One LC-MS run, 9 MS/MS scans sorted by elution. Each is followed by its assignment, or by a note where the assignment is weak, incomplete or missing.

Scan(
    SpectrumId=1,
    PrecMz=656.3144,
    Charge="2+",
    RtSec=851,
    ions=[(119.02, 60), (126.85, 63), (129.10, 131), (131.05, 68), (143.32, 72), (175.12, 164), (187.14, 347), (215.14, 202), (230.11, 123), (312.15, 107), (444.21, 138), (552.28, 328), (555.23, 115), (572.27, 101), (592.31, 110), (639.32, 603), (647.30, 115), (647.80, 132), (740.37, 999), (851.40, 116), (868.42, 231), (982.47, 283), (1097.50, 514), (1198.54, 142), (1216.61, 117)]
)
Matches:
* LTDNQTSTM[+31.9898]IR: 85%
Formula: C51H90N16O22S; Error: +0.5 ppm; Protein's organism: Homo sapiens; Observed mass: 1310.614 Da
Matched peaks:
175.12 y1
187.14 a2
215.14 b2
230.11 int QT
312.15 b3-18
444.21 b4
552.28 y4
572.27 b5
639.32 y5
647.80 p-17^2
740.37 y6
851.40 y7-17
868.42 y7
982.47 y8
1097.50 y9
1198.54 y10

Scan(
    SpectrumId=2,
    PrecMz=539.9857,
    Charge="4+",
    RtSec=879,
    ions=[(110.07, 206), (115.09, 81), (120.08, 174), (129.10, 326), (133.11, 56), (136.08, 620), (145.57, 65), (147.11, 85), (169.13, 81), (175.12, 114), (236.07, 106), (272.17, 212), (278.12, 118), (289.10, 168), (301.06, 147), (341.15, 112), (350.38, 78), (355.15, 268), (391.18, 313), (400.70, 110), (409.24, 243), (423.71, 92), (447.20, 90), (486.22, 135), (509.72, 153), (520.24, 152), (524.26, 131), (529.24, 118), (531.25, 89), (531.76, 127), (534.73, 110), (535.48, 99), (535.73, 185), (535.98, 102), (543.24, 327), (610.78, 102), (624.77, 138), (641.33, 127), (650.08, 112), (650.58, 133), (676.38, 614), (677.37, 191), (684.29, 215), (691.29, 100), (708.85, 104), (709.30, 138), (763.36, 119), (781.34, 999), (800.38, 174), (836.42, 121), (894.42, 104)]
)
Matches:
* KDGSSN[-17.0265]HVYNYQPC[+57.0215]DHPR: 65%
Observed mass: 2155.914 Da
Matched peaks:
110.07 imm. H
136.08 imm. Y
175.12 y1
272.17 y2
278.12 int YN
355.15 b7^2
391.18 y6^2
409.24 y3
486.22 b9^2
524.26 y4
529.24 y12^3
534.73 b10-17^2
535.48 p-18^4
535.73 p-17^4
535.98 p-17^4 13C
543.24 b10^2
624.77 b11^2
684.29 y5
691.29 b7-18
709.30 b7
781.34 y6

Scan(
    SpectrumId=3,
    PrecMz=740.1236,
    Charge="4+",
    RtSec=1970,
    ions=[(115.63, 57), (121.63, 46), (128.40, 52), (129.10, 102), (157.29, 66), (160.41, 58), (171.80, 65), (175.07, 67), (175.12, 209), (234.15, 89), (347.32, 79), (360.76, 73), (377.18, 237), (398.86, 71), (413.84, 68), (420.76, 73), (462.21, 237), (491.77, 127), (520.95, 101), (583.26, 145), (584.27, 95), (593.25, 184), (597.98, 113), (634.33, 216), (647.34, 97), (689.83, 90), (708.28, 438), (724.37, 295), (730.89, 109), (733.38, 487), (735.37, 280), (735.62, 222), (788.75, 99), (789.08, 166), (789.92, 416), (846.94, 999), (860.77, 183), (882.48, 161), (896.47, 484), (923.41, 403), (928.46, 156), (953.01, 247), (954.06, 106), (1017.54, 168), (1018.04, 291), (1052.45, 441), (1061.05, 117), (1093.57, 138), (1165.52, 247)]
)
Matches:
* GRLPNNSSRPSTPTINVLESKDTDSDR with an M+1 precursor: 99%
Formula: C120H202N40O47; Protein's organism: Homo sapiens; Observed mass: 2956.465 Da (M+1 peak)
Matched peaks:
175.12 y1
377.18 y3
462.21 y8^2
491.77 b9^2
583.26 y10^2
593.25 y5
597.98 b17^3
634.33 b12^2
689.83 y12^2
708.28 y6
724.37 b14-18^2
733.38 b14^2
735.37 p-18^4
735.62 p-17^4
788.75 b22^3
789.08 b22^3 13C
789.92 b15^2
846.94 b16^2
860.77 b24^3
896.47 b17^2
923.41 y8
953.01 b18^2
1017.54 b19^2
1018.04 b19^2 13C
1052.45 y9
1061.05 b20^2
1165.52 y10

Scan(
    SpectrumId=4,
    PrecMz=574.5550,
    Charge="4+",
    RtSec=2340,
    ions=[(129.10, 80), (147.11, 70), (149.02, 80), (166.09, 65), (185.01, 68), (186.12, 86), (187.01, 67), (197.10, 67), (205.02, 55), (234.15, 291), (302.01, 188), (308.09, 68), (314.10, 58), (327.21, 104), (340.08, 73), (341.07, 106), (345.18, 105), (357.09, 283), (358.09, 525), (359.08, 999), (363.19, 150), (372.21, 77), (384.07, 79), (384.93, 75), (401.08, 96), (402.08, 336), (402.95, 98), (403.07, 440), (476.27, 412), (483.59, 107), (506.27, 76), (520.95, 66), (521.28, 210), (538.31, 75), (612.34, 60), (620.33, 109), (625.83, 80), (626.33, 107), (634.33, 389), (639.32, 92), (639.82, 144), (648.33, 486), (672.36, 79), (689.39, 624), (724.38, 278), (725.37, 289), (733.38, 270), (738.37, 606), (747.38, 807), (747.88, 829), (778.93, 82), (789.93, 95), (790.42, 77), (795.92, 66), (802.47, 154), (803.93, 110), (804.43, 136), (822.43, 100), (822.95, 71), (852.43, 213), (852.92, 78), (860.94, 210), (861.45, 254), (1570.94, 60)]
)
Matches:
* GRLPNNSS[+27.9949]RPSTPTINVLESK: 25%
* GRLPNNSSRPS[+27.9949]TPTINVLESK: 25%
* GRLPNNSSRPST[+27.9949]PTINVLESK: 15%
* GRLPNNSSRPSTPT[+27.9949]INVLESK: 10%
Localization is not certain.
Observed mass: 2294.191 Da
Matched peaks (top candidate):
129.10 y1-18
147.11 y1
197.10 b2-17
234.15 y2
345.18 y3-18
363.19 y3
476.27 y4
521.28 b5-17
538.31 b5
639.32 b12-18^2
639.82 b12-17^2
648.33 b12^2
672.36 y6-17
689.39 y6
738.37 b14-18^2
747.38 b14^2
747.88 b14^2 13C
778.93 y14^2
802.47 y7
803.93 b15^2
804.43 b15^2 13C
822.43 y15^2
852.43 b16-17^2
860.94 b16^2
861.45 b16^2 13C

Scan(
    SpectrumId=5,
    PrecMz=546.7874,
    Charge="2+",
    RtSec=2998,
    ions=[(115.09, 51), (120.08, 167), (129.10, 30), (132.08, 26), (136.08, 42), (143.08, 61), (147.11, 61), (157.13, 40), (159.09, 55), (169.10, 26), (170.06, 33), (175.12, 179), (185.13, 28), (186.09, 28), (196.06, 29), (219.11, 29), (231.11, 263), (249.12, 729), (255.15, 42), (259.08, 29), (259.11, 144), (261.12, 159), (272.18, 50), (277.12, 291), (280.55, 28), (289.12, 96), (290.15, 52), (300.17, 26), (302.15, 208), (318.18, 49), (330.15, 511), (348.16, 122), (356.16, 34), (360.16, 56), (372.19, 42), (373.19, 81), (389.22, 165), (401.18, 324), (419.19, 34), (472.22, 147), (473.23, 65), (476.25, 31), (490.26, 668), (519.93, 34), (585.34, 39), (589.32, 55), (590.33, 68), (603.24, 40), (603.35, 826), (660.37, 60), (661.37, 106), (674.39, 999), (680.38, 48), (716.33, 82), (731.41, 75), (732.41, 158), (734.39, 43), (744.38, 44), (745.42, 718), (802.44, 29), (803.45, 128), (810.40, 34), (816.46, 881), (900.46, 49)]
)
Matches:
* EFAAALTAE[+14.0157]R: 90%
Formula: C48H77N13O16; Error: -0.8 ppm; Protein's organism: Homo sapiens; Observed mass: 1091.560 Da
Matched peaks:
115.09 int AA-28
120.08 imm. F
143.08 int AA
157.13 int AL-28
175.12 y1
185.13 int AL
219.11 int FA
249.12 a2
259.11 b2-18
277.12 b2
290.15 int FAA
318.18 y2
330.15 b3-18
348.16 b3
372.19 y3-17
389.22 y3
401.18 b4-18
419.19 b4
472.22 b5-18
490.26 y4
585.34 y5-18
603.35 y5
674.39 y6
745.42 y7
816.46 y8

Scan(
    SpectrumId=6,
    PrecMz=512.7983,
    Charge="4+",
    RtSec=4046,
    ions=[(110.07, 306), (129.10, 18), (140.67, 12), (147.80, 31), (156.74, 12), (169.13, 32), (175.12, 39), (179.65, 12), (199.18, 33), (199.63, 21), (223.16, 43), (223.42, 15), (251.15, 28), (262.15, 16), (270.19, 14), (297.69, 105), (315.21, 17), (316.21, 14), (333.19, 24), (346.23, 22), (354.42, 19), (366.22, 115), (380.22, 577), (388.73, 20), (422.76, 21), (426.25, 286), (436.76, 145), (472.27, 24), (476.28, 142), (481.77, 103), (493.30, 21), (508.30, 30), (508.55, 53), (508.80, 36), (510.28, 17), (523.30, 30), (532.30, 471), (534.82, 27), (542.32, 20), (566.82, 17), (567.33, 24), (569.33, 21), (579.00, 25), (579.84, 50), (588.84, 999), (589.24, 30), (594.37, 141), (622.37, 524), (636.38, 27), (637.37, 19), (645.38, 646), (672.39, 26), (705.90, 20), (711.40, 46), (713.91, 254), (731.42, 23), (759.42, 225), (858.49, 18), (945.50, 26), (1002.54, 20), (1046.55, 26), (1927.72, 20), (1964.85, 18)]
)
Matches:
* [+27.9949]-RIQPVHILTSVSSLRGTR: 70%
Observed mass: 2047.164 Da
Matched peaks:
110.07 imm. H
175.12 y1
223.16 int HI-28
251.15 int HI
262.15 b4^2
270.19 a2
333.19 y3
380.22 b6^2
388.73 y7^2
426.25 b3
436.76 b7^2
472.27 y4-17
476.28 y13^3
481.77 y9^2
493.30 b8^2
508.30 p-18^4
508.55 p-18^4 13C
508.80 p-18^4 13C2
523.30 b4
532.30 y10^2
534.82 b9-18^2
579.84 y11-18^2
588.84 y11^2
594.37 a5
622.37 b5
636.38 y12-18^2
645.38 y12^2
672.39 y6-17
713.91 y13^2
759.42 b6

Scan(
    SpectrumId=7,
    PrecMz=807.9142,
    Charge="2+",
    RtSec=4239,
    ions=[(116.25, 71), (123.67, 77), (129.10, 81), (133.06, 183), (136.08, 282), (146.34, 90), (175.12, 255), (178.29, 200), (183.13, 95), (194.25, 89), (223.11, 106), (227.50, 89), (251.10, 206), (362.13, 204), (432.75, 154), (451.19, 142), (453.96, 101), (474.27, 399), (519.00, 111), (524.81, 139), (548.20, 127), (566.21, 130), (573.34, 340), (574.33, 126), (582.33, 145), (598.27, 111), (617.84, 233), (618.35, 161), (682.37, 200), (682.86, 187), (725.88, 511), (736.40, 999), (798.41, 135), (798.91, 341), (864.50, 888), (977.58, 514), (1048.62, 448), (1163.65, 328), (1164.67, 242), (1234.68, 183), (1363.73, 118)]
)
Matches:
* YSQ[+0.9840]ADALKYVGIER with an M+1 precursor: 90%
Formula: C72H112N18O24; Observed mass: 1613.814 Da (M+1 peak)
Matched peaks:
136.08 imm. Y
175.12 y1
223.11 a2
251.10 b2
362.13 b3-18
432.75 y7^2
451.19 b4
474.27 y4
524.81 y9^2
548.20 b5-18
566.21 b5
573.34 y5
582.33 y10^2
617.84 y11^2
682.37 y12^2
725.88 y13^2
736.40 y6
798.41 p-18^2
798.91 p-17^2
864.50 y7
977.58 y8
1048.62 y9
1163.65 y10
1234.68 y11
1363.73 y12

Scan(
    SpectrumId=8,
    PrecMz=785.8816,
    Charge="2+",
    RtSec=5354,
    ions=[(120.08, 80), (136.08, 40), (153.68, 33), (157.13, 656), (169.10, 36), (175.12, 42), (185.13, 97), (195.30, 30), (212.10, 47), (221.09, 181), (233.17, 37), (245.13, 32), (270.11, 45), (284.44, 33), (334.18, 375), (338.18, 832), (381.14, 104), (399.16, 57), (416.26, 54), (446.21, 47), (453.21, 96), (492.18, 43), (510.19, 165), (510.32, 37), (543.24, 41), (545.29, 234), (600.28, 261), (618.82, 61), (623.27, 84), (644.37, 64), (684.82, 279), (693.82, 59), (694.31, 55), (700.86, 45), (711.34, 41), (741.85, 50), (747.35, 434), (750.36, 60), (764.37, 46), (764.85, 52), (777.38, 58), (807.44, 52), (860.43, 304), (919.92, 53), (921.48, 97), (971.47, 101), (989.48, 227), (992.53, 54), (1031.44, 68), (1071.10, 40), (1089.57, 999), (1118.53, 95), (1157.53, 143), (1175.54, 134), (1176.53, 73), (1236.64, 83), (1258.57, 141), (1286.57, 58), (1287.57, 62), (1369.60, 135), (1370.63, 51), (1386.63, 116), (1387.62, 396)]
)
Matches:
* AIQT[-18.0106]GEELFFDYR: 90%
Formula: C73H103N17O22; Error: +1.5 ppm; Protein's organism: Homo sapiens; Observed mass: 1569.749 Da
Matched peaks:
120.08 imm. F
136.08 imm. Y
157.13 a2
175.12 y1
185.13 b2
212.10 int QT[-18.0106]
270.11 int T[-18.0106]GE
338.18 y2
399.16 int T[-18.0106]GEE
453.21 y3
600.28 y4
684.82 y11-18^2
693.82 y11^2
694.31 b7-17
711.34 b7
741.85 y12-17^2
747.35 y5
750.36 y12^2
777.38 p-17^2
860.43 y6
971.47 b9
989.48 y7
1118.53 y8
1157.53 y9-18
1175.54 y9
1258.57 y10
1369.60 y11-17
1386.63 y11

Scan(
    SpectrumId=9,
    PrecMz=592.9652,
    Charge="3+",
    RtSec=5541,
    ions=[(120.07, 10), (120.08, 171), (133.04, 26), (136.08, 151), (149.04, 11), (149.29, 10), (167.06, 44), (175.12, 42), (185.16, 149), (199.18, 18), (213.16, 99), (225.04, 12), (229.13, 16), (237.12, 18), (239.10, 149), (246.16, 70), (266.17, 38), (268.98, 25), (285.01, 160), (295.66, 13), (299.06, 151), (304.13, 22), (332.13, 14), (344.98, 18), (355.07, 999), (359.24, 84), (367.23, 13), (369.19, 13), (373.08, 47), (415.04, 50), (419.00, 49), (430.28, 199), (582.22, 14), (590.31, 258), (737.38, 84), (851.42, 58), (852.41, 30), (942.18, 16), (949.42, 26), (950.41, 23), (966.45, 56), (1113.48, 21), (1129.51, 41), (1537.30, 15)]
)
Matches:
* VLIGTYYDNFC[+57.0215]AIAR with an M+1 precursor: 99%
Formula: C81H122N20O23S; Protein's organism: Homo sapiens; Observed mass: 1775.874 Da (M+1 peak)
Matched peaks:
120.08 imm. F
133.04 imm. C(cam)
136.08 imm. Y
175.12 y1
185.16 a2
213.16 b2
229.13 y2-17
246.16 y2
295.66 y5^2
359.24 y3
369.19 y6^2
430.28 y4
590.31 y5
737.38 y6
851.42 y7
949.42 y8-17
966.45 y8
1129.51 y9

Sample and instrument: Taxon: Homo sapiens. Conditions of this sample: strain: RPMI8226; material: myeloma cell line immunoprecipitate; genotype: transfected with HA-EZH2 plasmid; treatment: anti-HA immunoprecipitation (bait HA-EZH2); extract: anti-HA immunoprecipitate, SDS-PAGE gel band, trypsin digest. Digested with trypsin. Fragmentation by HCD; spectra measured on LTQ Orbitrap.